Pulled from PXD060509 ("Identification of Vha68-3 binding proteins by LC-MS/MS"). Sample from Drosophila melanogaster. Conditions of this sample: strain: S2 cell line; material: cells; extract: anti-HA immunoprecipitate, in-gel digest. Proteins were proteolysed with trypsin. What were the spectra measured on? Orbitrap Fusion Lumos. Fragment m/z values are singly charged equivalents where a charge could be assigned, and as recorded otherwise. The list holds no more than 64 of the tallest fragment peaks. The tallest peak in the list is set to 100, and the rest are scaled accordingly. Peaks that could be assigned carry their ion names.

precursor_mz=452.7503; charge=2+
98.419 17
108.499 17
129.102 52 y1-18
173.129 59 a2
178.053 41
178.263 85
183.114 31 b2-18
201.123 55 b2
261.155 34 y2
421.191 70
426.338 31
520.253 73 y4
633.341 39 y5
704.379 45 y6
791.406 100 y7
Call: LSALVC(+57.02)NK
How sure: 99%
Chemical formula: C38H69N11O12S | Calculated mass: 903.4848 Da | Mass error: +1.4 ppm | Intensity explained: 65% | Bond coverage: 5 of 7 | Source protein: Blanks (blanks, Q9VRL8) | Residues: 308-315 | Observed mass: 903.486 Da